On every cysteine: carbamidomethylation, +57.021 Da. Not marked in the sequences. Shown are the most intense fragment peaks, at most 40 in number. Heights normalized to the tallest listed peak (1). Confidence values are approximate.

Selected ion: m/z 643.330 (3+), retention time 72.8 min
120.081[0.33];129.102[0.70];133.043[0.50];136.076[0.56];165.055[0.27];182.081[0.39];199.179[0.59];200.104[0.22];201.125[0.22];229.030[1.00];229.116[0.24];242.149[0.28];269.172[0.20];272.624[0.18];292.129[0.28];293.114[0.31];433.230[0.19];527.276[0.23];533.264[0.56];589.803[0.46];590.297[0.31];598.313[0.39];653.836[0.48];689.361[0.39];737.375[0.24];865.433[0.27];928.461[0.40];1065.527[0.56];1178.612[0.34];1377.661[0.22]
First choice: KVHEEEIAELQAQIQY
Match probability: 0.90
Alternative assignments: none
Modified residues: none | Chemical formula: C85H134N22O29 | Calculated monoisotopic mass: 1926.9687 Da | Matched intensity: 42% | Bonds covered: 6 of 15 | Taxon: Homo sapiens | Precursor neutral mass: 1926.968 Da | Peptide ends: one end was not made by the enzyme | Stretches of unproven order: K1-I7, A8-E9, Q13-Q15
Matched peaks: Imm-Y 136.076, y1 182.081, y2-H2O 292.129, y2-NH3 293.114, b7 2+ 433.230, b9 2+ 533.264, b10 2+ 589.803, b11 2+ 653.836, b12 2+ 689.361, b7 865.433, b9 1065.527, b10 1178.612

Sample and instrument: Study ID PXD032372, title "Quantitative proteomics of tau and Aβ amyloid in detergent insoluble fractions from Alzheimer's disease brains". Species sampled: Homo sapiens. Sample conditions: material: frontal cortex; clinical group: Alzheimer's disease. Digested with trypsin. Fragmentation was carried out by HCD, with Orbitrap Eclipse as the instrument.